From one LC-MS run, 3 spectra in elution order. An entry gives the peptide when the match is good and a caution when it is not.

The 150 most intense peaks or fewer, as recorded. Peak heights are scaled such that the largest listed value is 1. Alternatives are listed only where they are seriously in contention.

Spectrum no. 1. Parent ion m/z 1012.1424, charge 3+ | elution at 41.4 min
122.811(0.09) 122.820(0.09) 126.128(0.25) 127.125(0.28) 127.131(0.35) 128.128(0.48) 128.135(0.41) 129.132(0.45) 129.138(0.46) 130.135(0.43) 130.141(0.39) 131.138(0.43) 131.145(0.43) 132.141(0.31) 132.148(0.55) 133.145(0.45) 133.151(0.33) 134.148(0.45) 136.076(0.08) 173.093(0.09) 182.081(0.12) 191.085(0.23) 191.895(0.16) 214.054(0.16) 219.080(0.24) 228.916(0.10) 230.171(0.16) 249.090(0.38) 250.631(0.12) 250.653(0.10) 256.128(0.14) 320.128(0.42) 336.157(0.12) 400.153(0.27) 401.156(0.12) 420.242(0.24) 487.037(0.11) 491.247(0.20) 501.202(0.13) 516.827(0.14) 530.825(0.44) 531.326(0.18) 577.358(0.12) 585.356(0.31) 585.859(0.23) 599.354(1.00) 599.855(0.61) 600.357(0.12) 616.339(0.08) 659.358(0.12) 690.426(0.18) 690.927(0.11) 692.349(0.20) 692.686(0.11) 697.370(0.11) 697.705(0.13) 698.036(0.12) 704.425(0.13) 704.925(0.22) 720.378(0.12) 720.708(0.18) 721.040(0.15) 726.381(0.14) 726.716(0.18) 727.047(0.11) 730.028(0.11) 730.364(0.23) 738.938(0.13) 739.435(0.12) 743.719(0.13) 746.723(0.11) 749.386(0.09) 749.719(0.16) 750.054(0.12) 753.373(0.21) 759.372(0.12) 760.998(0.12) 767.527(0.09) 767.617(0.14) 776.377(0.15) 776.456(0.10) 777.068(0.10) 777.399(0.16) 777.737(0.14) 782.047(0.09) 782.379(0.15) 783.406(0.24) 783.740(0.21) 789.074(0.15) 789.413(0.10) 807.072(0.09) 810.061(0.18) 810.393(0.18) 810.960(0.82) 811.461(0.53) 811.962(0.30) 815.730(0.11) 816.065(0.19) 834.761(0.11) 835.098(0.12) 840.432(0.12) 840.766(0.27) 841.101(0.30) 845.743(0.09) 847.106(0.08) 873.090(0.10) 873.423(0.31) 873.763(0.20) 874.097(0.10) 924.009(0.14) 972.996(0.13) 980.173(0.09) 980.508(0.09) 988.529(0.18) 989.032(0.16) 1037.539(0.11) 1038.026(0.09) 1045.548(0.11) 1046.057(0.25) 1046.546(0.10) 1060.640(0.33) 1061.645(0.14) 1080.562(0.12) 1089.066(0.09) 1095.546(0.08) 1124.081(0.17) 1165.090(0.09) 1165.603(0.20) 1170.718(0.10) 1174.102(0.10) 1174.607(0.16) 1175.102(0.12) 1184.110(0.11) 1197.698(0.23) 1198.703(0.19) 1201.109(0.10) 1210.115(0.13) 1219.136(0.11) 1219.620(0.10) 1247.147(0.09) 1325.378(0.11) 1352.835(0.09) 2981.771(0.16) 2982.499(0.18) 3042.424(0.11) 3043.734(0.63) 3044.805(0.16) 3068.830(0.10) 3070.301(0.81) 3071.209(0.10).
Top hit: (tmtpro)-DK(tmtpro)AHHPLSGS(ph)PEENSSTATM(ox)AY
Probability correct: 85%
Could also be: (tmtpro)-DK(tmtpro)AHHPLS(ph)GSPEENSSTATM(ox)AY (10%)
Molecular formula: C113[13C]14H199N30[15N]4O47PS
Error: +0.6 ppm
Protein: Rho GTPase-activating protein 32 (Arhgap32, Q811P8)
Termini: one end was not made by the enzyme
Peak annotations for the first candidate: 126.128 [tag reporter]; 127.125 [tag reporter]; 127.131 [tag reporter]; 128.128 [tag reporter]; 128.135 [tag reporter]; 129.132 [tag reporter]; 129.138 [tag reporter]; 130.135 [tag reporter]; 130.141 [tag reporter]; 131.138 [tag reporter]; 131.145 [tag reporter]; 132.141 [tag reporter]; 132.148 [tag reporter]; 133.145 [tag reporter]; 133.151 [tag reporter]; 134.148 [tag reporter]; 136.076 [Imm-Y]; 182.081 [y1]; 320.128 [internal ATM(ox)]; 336.157 [y3-CH4SO]; 400.153 [y3]; 401.156 [y3 iso1]; 420.242 [b1]; 501.202 [y4]; 530.825 [b4++]; 531.326 [b4++ iso1]; 599.354 [b5++]; 599.855 [b5++ iso1]; 600.357 [b5++ iso2]; 704.425 [b7++]; 704.925 [b7++ iso1]; 738.938 [b8-H2O++]; 739.435 [b8-H2O++ iso1]; 776.456 [b9++]; 810.960 [b10-H3PO4++]; 811.461 [b10-H3PO4++ iso1]; 811.962 [b10-H3PO4++ iso2]; 924.009 [b12-H3PO4++]; 972.996 [b12++]; 988.529 [b13-H3PO4++]; 989.032 [b13-H3PO4++ iso1]; 1045.548 [b14-H3PO4++]; 1046.057 [b14-H3PO4++ iso1]; 1060.640 [b4]; 1061.645 [b4 iso1]; 1089.066 [b15-H3PO4++]; 1197.698 [b5]; 1198.703 [b5 iso1]

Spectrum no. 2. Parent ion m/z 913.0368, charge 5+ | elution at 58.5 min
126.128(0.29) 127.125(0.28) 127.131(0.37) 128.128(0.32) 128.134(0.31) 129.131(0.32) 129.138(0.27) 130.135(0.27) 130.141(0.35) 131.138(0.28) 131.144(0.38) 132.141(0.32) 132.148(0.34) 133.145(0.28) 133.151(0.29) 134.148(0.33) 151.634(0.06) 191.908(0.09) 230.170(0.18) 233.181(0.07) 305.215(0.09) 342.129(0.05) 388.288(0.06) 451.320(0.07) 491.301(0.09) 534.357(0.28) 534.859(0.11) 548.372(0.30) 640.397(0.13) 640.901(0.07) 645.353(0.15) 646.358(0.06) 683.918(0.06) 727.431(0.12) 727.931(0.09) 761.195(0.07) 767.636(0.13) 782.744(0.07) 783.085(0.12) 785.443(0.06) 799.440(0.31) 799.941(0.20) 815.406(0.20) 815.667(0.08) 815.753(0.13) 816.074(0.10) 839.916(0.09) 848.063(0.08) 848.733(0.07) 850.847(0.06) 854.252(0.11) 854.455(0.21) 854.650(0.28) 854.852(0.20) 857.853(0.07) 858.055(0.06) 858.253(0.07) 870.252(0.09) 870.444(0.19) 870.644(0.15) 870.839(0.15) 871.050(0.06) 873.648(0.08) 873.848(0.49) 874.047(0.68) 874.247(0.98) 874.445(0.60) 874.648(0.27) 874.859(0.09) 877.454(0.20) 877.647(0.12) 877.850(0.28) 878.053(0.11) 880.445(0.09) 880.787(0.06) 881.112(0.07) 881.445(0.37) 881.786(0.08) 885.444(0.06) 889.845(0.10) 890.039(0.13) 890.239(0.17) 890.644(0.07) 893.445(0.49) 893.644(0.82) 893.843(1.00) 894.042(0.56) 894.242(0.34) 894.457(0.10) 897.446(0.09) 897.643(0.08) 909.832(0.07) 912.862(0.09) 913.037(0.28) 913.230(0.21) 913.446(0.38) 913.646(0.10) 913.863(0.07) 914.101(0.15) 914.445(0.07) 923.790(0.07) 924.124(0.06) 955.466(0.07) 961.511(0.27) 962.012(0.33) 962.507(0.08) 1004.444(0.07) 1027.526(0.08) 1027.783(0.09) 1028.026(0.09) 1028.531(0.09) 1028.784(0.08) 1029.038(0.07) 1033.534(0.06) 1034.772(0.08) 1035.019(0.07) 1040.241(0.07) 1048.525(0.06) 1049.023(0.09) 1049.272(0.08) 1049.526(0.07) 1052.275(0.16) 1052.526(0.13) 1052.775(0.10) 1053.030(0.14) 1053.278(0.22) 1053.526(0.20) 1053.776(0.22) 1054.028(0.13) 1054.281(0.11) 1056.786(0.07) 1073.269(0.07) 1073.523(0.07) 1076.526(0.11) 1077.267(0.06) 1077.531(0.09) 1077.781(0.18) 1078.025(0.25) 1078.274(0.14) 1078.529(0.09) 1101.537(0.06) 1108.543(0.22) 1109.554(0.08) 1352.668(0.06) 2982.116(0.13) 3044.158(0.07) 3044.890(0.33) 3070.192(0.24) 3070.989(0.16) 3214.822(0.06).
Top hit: (tmtpro)-SGSSQELDGK(tmtpro)PSAS(ph)PQERS(ph)ES(ph)DSSPDSK(tmtpro)PK(tmtpro)
Probability correct: 50%
Could also be: (tmtpro)-SGSSQELDGK(tmtpro)PS(ph)ASPQERS(ph)ES(ph)DSSPDSK(tmtpro)PK(tmtpro) (10%)
Peak annotations for the first candidate: 126.128 [tag reporter]; 127.125 [tag reporter]; 127.131 [tag reporter]; 128.128 [tag reporter]; 128.134 [tag reporter]; 129.131 [tag reporter]; 129.138 [tag reporter]; 130.135 [tag reporter]; 130.141 [tag reporter]; 131.138 [tag reporter]; 131.144 [tag reporter]; 132.141 [tag reporter]; 132.148 [tag reporter]; 133.145 [tag reporter]; 133.151 [tag reporter]; 134.148 [tag reporter]; 305.215 [tag ion]; 451.320 [y1]; 534.357 [y4++]; 534.859 [y4++ iso1]; 548.372 [y2]; 640.397 [y6++]; 640.901 [y6++ iso1]; 683.918 [y7++]; 727.431 [y8++]; 727.931 [y8++ iso1]; 799.440 [b10++]; 799.941 [b10++ iso1]; 848.063 [y16+++]; 893.445 [precursor-H3PO4^5]; 893.644 [precursor-H3PO4^5 iso1]; 893.843 [precursor-H3PO4^5 iso2]; 894.042 [precursor-H3PO4^5 iso3]; 913.037 [precursor^5]; 913.230 [precursor^5 iso1]; 961.511 [b14-H3PO4++]; 962.012 [b14-H3PO4++ iso1]; 962.507 [b14-H3PO4++ iso2]; 1108.543 [b8]; 1109.554 [b8 iso1]

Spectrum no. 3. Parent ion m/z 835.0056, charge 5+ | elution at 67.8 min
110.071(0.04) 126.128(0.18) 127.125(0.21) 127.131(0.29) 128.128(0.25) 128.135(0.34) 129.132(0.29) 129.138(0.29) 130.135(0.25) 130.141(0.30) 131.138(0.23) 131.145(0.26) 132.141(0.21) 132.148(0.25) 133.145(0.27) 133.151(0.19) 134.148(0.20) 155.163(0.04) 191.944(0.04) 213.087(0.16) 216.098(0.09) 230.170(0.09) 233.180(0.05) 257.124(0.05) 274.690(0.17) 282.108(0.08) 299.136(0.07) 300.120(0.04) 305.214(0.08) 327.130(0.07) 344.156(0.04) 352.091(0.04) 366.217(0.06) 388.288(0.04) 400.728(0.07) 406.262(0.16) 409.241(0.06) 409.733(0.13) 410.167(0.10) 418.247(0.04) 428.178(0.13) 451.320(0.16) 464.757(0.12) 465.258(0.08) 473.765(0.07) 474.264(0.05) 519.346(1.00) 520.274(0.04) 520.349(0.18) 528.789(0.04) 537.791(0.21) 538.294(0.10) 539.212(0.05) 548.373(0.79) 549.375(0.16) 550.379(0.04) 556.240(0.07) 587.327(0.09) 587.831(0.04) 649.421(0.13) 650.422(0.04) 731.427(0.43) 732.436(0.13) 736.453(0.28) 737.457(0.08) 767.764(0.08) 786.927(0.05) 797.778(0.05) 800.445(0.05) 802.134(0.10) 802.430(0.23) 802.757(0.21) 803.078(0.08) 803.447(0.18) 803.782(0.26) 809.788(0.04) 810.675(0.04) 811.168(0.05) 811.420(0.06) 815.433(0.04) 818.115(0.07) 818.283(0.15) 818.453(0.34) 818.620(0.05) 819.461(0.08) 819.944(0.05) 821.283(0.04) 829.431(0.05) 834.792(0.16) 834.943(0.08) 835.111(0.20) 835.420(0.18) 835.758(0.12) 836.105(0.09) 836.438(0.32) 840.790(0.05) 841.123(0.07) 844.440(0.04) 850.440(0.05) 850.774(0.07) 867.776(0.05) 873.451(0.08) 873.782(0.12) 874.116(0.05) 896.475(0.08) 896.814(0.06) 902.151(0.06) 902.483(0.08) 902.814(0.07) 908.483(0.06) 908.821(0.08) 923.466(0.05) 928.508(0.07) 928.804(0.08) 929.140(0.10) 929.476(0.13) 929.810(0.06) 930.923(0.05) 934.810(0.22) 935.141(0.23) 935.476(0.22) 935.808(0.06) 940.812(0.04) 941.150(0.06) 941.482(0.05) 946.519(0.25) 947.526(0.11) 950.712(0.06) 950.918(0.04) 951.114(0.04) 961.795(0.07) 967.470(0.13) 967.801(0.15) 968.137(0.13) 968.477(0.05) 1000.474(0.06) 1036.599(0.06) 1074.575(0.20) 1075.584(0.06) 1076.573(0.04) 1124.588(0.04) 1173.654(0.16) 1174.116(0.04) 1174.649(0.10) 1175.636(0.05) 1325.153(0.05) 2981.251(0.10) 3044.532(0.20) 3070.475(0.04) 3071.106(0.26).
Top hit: (tmtpro)-TLPDSQQVPSS(ph)PASK(tmtpro)HS(ph)IS(ph)SDHSNVSTPK(tmtpro)
Probability correct: 25%
Could also be: (tmtpro)-TLPDSQQVPSS(ph)PASK(tmtpro)HS(ph)ISS(ph)DHSNVSTPK(tmtpro) (15%); (tmtpro)-TLPDSQQVPSS(ph)PASK(tmtpro)HSIS(ph)S(ph)DHSNVSTPK(tmtpro) (10%); (tmtpro)-TLPDSQQVPSSPASK(tmtpro)HS(ph)IS(ph)S(ph)DHSNVSTPK(tmtpro) (5%)
Peak annotations for the first candidate: 110.071 [Imm-H]; 126.128 [tag reporter]; 127.125 [tag reporter]; 127.131 [tag reporter]; 128.128 [tag reporter]; 128.135 [tag reporter]; 129.132 [tag reporter]; 129.138 [tag reporter]; 130.135 [tag reporter]; 130.141 [tag reporter]; 131.138 [tag reporter]; 131.145 [tag reporter]; 132.141 [tag reporter]; 132.148 [tag reporter]; 133.145 [tag reporter]; 133.151 [tag reporter]; 134.148 [tag reporter]; 213.087 [internal PD]; 216.098 [internal SQ]; 257.124 [internal QQ]; 274.690 [y2++]; 282.108 [internal PDS-H2O]; 300.120 [internal PDS]; 305.214 [tag ion]; 344.156 [internal SQQ]; 352.091 [internal PSS(ph)]; 406.262 [b1]; 428.178 [internal PDSQ]; 451.320 [y1]; 519.346 [b2]; 520.349 [b2 iso1]; 548.373 [y2]; 549.375 [y2 iso1]; 550.379 [y2 iso2]; 556.240 [internal PDSQQ]; 587.327 [y8++]; 587.831 [y8++ iso1]; 649.421 [y3]; 650.422 [y3 iso1]; 731.427 [b4]; 732.436 [b4 iso1]; 736.453 [y4]; 737.457 [y4 iso1]; 800.445 [b5-H2O]; 818.453 [b5]; 819.461 [b5 iso1]; 928.508 [b6-H2O]; 946.519 [b6]; 947.526 [b6 iso1]; 1036.599 [y7]; 1074.575 [b7]; 1075.584 [b7 iso1]; 1173.654 [b8]; 1174.649 [b8 iso1]

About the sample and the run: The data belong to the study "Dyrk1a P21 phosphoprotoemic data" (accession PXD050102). Species sampled: Mus musculus. Sample conditions: material: whole brain; time: postnatal day 21; extract: phosphopeptide immunoaffinity enrichment. For digestion, trypsin was used. Note that the data were acquired on Orbitrap Fusion with HCD fragmentation.